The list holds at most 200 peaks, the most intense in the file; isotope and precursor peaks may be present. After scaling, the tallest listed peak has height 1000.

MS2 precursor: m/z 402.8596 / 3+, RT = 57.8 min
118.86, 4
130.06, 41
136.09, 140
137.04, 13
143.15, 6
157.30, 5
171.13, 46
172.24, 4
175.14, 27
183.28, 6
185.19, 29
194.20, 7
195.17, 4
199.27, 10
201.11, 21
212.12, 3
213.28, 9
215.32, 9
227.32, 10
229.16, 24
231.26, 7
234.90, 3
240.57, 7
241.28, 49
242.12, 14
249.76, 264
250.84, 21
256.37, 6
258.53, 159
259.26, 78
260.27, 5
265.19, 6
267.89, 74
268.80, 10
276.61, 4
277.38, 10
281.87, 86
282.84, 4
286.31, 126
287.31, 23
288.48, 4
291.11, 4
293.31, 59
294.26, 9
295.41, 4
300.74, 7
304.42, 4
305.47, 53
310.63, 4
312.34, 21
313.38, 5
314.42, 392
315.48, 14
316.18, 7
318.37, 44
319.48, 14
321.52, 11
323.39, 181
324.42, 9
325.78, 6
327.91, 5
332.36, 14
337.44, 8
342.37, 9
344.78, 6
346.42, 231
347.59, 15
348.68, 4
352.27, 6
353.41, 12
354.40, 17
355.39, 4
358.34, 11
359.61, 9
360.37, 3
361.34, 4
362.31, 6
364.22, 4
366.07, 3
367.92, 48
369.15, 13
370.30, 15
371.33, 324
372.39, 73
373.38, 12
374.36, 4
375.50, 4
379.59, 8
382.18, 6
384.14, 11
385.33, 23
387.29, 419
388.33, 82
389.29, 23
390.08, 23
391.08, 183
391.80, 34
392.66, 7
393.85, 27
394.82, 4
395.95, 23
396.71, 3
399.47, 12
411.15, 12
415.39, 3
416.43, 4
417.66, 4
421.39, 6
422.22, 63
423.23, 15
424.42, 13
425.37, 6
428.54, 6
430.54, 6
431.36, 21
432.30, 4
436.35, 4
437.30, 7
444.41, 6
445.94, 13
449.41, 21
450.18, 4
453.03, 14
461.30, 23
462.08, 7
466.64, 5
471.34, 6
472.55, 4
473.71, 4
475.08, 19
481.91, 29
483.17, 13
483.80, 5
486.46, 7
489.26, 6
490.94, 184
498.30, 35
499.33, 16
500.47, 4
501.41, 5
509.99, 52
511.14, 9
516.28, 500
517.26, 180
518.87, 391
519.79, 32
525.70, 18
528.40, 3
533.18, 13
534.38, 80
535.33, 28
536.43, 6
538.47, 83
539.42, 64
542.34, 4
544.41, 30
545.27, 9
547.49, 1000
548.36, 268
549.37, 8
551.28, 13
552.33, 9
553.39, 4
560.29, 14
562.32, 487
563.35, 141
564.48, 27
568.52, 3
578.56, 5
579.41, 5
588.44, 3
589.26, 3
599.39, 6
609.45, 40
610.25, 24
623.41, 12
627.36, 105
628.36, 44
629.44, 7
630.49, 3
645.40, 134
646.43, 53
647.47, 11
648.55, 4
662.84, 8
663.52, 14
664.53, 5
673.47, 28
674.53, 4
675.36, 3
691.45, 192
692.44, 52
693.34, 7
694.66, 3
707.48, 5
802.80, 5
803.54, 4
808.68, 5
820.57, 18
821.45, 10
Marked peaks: 175.14 y1, 385.33 y3, 516.28 y4, 645.40 y5, 323.39 y5^2, 461.30 y7^2, 518.87 y8^2, 171.13 b2, 286.31 b3, 562.32 b5, 281.87 b5^2, 691.45 b6, 346.42 b6^2, 627.36 y5-18, 314.42 y5-18^2, 517.26 y4 13C, 563.35 b5 13C, 628.36 y5-18 13C, 646.43 y5 13C, 692.44 b6 13C
ID: VADM(+15.99)EEMLPR
Reliability: 85%
Runners-up: other [15%]
Modifications: oxidation on M4 | Calculated monoisotopic mass: 1205.5420 Da | Share of listed intensity explained: 38% | Bonds covered: 6 of 9 | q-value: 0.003 | Protein: Carboxypeptidase Q (CPQ, Q9Y646) | Position in protein: 462-471 | Species: Homo sapiens | Precursor neutral mass: 1205.557 Da | Termini: one end was not made by the enzyme | Order not shown by the fragments: V1-A2, M4-E5, L8-P9

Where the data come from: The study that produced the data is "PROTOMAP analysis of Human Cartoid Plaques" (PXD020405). Source organism: Homo sapiens. The sample: material: carotid atherosclerotic plaque tissue; clinical group: carotid atherosclerosis; method: SDS-PAGE in-gel tryptic digest, label-free LC-MS/MS; fraction: gel band 10. The digestion used trypsin. Note that fragmentation was by CID. Fragment m/z values are accurate only to about 0.5.